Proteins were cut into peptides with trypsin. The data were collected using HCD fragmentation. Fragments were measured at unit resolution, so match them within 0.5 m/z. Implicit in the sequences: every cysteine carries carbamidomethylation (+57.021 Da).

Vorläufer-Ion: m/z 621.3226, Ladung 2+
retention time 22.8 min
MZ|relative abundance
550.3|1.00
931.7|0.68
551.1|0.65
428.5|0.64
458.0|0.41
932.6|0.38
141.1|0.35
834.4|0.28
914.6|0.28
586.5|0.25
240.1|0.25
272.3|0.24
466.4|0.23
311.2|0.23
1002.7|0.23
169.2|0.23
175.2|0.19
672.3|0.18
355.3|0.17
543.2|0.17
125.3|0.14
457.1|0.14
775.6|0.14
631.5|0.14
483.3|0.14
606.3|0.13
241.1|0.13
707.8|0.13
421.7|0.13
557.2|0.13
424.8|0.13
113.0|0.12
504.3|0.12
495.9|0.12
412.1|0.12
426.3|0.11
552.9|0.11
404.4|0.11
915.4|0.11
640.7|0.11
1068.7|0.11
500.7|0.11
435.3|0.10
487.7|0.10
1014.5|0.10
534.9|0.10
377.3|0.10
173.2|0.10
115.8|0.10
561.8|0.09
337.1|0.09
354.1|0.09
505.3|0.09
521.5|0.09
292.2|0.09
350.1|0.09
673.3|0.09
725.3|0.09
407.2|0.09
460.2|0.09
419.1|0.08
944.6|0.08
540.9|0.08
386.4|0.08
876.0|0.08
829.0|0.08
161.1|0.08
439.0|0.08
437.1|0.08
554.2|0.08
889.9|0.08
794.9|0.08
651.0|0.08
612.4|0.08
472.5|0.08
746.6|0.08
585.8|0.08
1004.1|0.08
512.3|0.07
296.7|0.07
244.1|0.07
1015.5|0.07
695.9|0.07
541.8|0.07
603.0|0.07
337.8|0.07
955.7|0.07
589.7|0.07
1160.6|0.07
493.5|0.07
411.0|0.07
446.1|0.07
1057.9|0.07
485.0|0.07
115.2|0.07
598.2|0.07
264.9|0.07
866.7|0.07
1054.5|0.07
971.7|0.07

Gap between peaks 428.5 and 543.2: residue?
Spacing 114.7 -> aspartate (D), residue mass 115.0.

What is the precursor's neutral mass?
Applying (m/z − 1.00728) × 2 yields 1240.631 Da.

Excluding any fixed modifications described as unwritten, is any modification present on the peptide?
Negative.

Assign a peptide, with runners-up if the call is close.
AAPAPAYGDRPR
Confidence: 99%

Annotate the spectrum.
550.3 y10 2+ | 931.7 y8 | 428.5 y3 | 932.6 y8 iso1 | 834.4 y7 | 914.6 y8-NH3 | 240.1 b3 | 272.3 y2 | 466.4 y8 2+ | 311.2 b4 | 1002.7 y9 | 175.2 y1 | 543.2 y4 | 125.3 b2-H2O | 915.4 y8-NH3 iso1 | 612.4 p-H2O 2+ | 115.2 a2

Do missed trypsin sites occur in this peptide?
It has none.

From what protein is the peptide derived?
Cold shock protein, CSD family (DR_0907, Q9RVW4), residues 117 to 128.